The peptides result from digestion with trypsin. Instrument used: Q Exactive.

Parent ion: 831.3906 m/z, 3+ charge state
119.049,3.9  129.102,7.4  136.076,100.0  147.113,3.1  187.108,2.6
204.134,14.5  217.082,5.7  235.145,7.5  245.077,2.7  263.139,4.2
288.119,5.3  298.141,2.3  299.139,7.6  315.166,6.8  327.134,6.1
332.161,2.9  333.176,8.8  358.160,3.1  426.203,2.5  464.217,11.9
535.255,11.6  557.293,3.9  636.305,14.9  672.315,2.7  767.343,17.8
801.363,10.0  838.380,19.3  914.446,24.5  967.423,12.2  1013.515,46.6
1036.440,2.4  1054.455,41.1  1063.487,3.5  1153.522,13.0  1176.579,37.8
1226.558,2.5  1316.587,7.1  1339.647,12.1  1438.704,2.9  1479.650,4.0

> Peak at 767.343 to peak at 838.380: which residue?
It works out to 71.037, which fits alanine (A) (residue mass 71.037).

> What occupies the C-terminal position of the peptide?
Lysine, i.e. K.

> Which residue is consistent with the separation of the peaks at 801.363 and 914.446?
A residue mass of 113.084, that of leucine or isoleucine (L/I), matches the observed gap of 113.083.

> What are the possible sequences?
KDEAIDEIVYYVSEAMTAMEGK
Probability: 99%

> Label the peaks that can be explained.
129.10 y1-H2O
136.08 immonium Y
147.11 y1
187.11 y2-NH3
204.13 y2
217.08 internal SE
235.15 internal VY-CO
245.08 internal DE
263.14 internal VY
288.12 internal SEA
299.14 internal YY-CO
315.17 y3-H2O
327.13 internal YY
333.18 y3
358.16 internal IDE
426.20 b4-H2O
464.22 y4
535.26 y5
557.29 b5
636.31 y6
672.32 b6
767.34 y7
801.36 b7
838.38 y8
914.45 b8
967.42 y9
1013.52 b9
1036.44 y10-H2O
1054.46 y10
1153.52 y11
1176.58 b10
1316.59 y12
1339.65 b11
1438.70 b12
1479.65 y13